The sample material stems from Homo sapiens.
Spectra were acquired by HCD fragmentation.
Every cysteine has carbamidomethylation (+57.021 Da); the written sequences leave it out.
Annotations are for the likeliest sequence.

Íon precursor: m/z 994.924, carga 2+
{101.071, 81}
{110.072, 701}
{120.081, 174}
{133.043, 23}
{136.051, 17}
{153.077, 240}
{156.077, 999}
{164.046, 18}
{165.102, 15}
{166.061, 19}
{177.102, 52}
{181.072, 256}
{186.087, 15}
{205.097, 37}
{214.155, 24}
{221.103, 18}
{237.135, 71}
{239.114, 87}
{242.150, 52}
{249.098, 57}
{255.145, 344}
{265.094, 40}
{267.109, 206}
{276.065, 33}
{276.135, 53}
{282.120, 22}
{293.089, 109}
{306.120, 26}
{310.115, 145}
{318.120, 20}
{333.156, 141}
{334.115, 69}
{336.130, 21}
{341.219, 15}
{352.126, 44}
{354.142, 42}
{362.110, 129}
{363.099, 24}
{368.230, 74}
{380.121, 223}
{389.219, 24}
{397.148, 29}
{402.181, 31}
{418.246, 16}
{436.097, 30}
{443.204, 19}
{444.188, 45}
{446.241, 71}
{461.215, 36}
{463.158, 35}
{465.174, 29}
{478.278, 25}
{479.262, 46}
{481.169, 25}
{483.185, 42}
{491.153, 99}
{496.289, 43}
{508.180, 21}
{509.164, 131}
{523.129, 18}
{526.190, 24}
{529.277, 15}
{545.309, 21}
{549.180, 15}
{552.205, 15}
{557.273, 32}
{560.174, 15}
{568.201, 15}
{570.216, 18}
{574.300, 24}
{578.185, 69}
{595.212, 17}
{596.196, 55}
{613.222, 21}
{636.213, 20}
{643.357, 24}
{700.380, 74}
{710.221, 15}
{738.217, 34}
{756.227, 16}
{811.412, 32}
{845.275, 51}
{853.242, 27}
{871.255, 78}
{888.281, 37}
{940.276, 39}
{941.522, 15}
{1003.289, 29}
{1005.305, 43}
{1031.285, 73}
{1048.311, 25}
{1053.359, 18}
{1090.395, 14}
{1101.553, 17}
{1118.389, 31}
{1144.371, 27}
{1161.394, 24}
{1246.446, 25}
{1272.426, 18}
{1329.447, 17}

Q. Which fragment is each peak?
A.
156.077: y1
110.072: immonium H
255.145: y2
181.072: b1
153.077: a1
120.081: immonium F
310.115: b2
333.156: internal QGF
101.071: immonium Q
368.230: y3
700.380: y6
446.241: internal LQGF
237.135: y2-H2O
276.135: internal FQ
177.102: internal GF-CO
242.150: internal LQ
479.262: y4-NH3
496.289: y4
205.097: internal GF
888.281: b7
461.215: internal QGFQ
276.065: internal CD
811.412: y7-NH3
402.181: internal CLQ
436.097: internal CDC
397.148: b3
478.278: y4-H2O
1048.311: b8
214.155: internal LQ-CO
526.190: b4
1161.394: b9
643.357: y5
389.219: internal FQI
363.099: internal SCD
133.043: immonium C(cam)
282.120: a2
508.180: b4-H2O
613.222: b5
523.129: internal SCDC
1272.426: b10-NH3
1101.553: y9
595.212: b5-H2O
1329.447: b11-NH3
549.180: internal CDCL
941.522: y8
186.087: internal QG
341.219: internal QIV

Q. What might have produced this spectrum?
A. {"(+43.01)-HESESCDCLQGFQIVH": "99%"}

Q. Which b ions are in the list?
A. b1, b2, b3, b4, b5, b7, b8 and b9.

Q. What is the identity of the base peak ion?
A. That peak, m/z 156.077, is y1: the last residue (H), charge 1+.

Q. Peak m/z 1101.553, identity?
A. At m/z 1101.553 the ion is y9, which denotes the last 9 residues (CLQGFQIVH), charge 1+.

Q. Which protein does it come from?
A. Tubulin beta-1 chain (TUBB1, Q9H4B7), residues 122 to 137.